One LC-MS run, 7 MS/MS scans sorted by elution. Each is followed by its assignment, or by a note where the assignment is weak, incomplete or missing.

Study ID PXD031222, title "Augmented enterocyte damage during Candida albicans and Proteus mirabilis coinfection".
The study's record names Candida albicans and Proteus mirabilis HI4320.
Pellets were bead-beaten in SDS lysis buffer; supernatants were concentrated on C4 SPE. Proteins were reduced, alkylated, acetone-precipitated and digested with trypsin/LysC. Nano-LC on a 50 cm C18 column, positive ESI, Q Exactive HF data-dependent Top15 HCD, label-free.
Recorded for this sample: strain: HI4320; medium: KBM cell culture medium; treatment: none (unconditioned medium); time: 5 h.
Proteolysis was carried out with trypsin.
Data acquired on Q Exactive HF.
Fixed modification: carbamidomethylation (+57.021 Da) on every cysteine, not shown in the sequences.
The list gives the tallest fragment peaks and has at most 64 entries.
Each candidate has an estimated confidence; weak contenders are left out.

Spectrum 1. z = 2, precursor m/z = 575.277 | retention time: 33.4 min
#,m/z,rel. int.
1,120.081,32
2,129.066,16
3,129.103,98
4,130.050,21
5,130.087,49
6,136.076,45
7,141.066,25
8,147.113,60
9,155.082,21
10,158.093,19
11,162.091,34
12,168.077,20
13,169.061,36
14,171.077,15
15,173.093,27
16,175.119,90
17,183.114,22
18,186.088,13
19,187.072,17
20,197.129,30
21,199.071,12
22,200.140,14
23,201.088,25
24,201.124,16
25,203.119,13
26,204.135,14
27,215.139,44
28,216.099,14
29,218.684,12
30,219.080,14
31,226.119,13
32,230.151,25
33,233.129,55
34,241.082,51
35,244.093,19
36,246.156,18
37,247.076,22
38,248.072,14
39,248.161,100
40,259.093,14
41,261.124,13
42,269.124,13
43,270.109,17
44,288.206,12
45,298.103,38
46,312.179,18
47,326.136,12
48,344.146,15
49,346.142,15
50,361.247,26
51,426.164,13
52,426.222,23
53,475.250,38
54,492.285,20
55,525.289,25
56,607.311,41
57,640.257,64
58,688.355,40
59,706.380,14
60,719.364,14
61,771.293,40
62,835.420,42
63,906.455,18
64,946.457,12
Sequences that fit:
1) QGEEVDMITK 99%
Peak labels:
147.11 → y1
248.16 → y2
361.25 → y3
492.29 → y4
607.31 → y5
706.38 → y6
835.42 → y7
186.09 → b2
129.10 → y1-18
130.09 → y1-17
230.15 → y2-18
475.25 → y4-17
946.46 → y8-18
168.08 → b2-18
169.06 → b2-17
298.10 → b3-17
426.16 → b4-18
640.26 → b6-18
771.29 → b7-18
158.09 → a2
326.14 → EVD-18 internal
344.15 → EVD internal
346.14 → VDM internal

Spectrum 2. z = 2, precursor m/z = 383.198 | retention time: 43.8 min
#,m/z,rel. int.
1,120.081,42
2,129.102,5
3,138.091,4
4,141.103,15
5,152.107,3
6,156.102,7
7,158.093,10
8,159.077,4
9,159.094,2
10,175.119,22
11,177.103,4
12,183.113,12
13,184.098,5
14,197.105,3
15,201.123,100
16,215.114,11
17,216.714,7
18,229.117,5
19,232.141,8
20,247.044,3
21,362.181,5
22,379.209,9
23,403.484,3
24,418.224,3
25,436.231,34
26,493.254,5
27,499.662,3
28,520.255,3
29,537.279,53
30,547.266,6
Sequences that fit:
1) DLTGFGR 99%
Peak labels:
175.12 → y1
232.14 → y2
379.21 → y3
436.23 → y4
537.28 → y5
229.12 → b2
158.09 → y1-17
215.11 → y2-17
362.18 → y3-17
520.26 → y5-17
201.12 → a2
159.08 → TG internal
120.08 → immonium F
159.09 → y1-17 M+1

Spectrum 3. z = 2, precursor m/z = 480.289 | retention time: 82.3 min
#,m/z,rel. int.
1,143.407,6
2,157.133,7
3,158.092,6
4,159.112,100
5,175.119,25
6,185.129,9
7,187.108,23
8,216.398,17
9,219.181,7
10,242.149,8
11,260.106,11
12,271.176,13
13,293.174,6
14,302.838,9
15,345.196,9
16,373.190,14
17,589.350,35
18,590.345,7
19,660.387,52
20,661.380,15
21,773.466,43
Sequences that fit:
1) SVIAGMIIR 99%
Peak labels:
175.12 → y1
589.35 → y5
660.39 → y6
773.47 → y7
187.11 → b2
158.09 → y1-17
271.18 → y2-17
159.11 → a2
157.13 → IA-28 internal
185.13 → IA internal
242.15 → IAG internal
260.11 → AGM internal
373.19 → IAGM internal

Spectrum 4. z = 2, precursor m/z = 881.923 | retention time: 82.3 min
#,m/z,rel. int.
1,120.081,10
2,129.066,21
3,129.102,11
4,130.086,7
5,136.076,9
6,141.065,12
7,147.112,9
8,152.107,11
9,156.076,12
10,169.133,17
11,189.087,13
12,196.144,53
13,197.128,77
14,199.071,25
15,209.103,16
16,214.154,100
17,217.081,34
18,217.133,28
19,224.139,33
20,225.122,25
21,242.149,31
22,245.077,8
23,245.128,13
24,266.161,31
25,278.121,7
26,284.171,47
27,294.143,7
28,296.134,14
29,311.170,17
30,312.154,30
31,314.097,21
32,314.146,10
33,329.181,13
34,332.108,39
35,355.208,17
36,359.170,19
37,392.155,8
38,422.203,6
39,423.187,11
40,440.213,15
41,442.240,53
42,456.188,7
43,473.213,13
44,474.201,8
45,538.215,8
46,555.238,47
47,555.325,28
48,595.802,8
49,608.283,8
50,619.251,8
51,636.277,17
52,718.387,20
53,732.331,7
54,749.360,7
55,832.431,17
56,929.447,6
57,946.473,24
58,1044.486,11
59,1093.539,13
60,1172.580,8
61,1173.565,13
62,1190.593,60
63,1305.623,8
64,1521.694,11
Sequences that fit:
1) QLSEDPFNNYLSAHK 99%
Peak labels:
147.11 → y1
284.17 → y2
355.21 → y3
442.24 → y4
555.33 → y5
718.39 → y6
832.43 → y7
946.47 → y8
1093.54 → y9
1190.59 → y10
595.80 → y10^2
1305.62 → y11
1521.69 → y13
242.15 → b2
329.18 → b3
129.10 → y1-18
130.09 → y1-17
266.16 → y2-18
929.45 → y8-17
1172.58 → y10-18
1173.57 → y10-17
224.14 → b2-18
225.12 → b2-17
311.17 → b3-18
312.15 → b3-17
440.21 → b4-18
555.24 → b5-18
214.15 → a2
189.09 → SE-28 internal
199.07 → SE-18 internal
209.10 → AH internal
217.08 → SE internal
217.13 → PF-28 internal
245.08 → ED internal
245.13 → PF internal
296.13 → SAH internal
314.10 → SED-18 internal
332.11 → SED internal
359.17 → PFN internal
392.16 → NNY internal
473.21 → PFNN internal
474.20 → DPFN internal
636.28 → PFNNY internal
749.36 → PFNNYL internal
120.08 → immonium F
136.08 → immonium Y

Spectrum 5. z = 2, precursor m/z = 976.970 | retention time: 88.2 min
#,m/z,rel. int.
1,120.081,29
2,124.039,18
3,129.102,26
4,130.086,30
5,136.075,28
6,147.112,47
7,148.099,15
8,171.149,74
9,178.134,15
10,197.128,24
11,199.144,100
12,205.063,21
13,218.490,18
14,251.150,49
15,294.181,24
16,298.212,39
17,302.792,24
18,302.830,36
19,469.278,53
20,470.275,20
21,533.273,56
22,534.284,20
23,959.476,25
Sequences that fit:
1) VVVVGM[Oxidation]VDDPETYPM[Oxidation]AAK 60%
2) something unlisted 40%
Peak labels:
147.11 → y1
533.27 → y5
199.14 → b2
298.21 → b3
129.10 → y1-18
130.09 → y1-17
469.28 → y5-64
171.15 → a2
205.06 → GM[Oxidation] internal
136.08 → immonium Y

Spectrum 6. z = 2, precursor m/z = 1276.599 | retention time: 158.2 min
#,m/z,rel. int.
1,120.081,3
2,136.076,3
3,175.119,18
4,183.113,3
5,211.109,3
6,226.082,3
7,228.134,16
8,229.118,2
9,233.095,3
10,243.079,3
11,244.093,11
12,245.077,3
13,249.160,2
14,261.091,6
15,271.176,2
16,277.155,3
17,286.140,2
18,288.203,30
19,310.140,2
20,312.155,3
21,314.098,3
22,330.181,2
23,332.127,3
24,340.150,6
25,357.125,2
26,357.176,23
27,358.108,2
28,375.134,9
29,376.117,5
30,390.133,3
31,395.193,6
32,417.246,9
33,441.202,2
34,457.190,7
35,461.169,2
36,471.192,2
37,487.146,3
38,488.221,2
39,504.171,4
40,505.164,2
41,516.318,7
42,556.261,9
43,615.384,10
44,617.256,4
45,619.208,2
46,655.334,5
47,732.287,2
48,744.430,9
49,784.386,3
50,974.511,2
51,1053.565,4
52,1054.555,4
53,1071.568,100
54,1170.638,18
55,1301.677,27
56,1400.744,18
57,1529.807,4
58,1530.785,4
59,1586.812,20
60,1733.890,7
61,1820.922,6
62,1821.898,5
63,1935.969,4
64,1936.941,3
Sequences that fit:
1) LNEMEDSFGEVMVPTEEVVEIR 99%
Peak labels:
175.12 → y1
288.20 → y2
417.25 → y3
516.32 → y4
615.38 → y5
744.43 → y6
974.51 → y8
1071.57 → y9
1170.64 → y10
1301.68 → y11
1400.74 → y12
1529.81 → y13
1586.81 → y14
1733.89 → y15
1820.92 → y16
228.13 → b2
357.18 → b3
488.22 → b4
617.26 → b5
732.29 → b6
271.18 → y2-17
1053.57 → y9-18
211.11 → b2-17
340.15 → b3-17
471.19 → b4-17
226.08 → NE-18 internal
229.12 → EV internal
233.10 → EM-28 internal
243.08 → EM-18 internal
244.09 → NE internal
245.08 → ED internal
261.09 → EM internal
286.14 → GEV internal
357.13 → NEM-18 internal
358.11 → MED-18 internal
375.13 → NEM internal
376.12 → MED internal
390.13 → EME internal
457.19 → PTEE internal
505.16 → EMED internal
556.26 → PTEEV internal
655.33 → PTEEVV internal
120.08 → immonium F

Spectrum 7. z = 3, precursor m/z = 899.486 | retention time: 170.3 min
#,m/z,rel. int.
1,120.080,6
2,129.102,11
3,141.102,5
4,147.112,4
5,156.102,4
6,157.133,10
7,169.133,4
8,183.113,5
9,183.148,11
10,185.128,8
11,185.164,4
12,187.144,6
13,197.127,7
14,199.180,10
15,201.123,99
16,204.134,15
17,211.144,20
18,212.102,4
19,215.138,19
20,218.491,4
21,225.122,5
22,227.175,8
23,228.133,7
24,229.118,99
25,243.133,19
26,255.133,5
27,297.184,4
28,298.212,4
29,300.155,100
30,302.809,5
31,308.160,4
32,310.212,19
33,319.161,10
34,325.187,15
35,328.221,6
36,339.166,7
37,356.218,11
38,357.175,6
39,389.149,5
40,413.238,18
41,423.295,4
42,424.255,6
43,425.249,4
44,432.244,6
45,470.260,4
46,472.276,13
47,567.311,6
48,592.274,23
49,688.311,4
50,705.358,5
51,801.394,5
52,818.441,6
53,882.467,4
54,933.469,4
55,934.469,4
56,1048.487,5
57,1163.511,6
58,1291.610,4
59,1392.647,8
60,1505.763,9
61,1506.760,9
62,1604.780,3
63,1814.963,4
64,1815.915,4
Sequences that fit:
1) DLALIEINPLVITKDDDLICLDGK 99%
Peak labels:
147.11 → y1
204.13 → y2
319.16 → y3
432.24 → y4
592.27 → y5
705.36 → y6
818.44 → y7
933.47 → y8
1048.49 → y9
1163.51 → y10
1291.61 → y11
1814.96 → y16
229.12 → b2
300.16 → b3
413.24 → b4
129.10 → y1-18
201.12 → a2
157.13 → LA-28 internal
183.15 → PL-28 internal
185.13 → LA internal
187.14 → IT-28 internal
197.13 → IT-18 internal
199.18 → LI-28 internal
211.14 → PL internal
212.10 → NP internal
215.14 → IT internal
225.12 → IE-18 internal
227.18 → LI internal
228.13 → IN internal
243.13 → IE internal
298.21 → LAL internal
310.21 → PLV internal
325.19 → INP internal
339.17 → EIN-18 internal
356.22 → LIE internal
357.18 → EIN internal
389.15 → CLD internal
423.30 → PLVI internal
424.26 → NPLV internal
470.26 → IEIN internal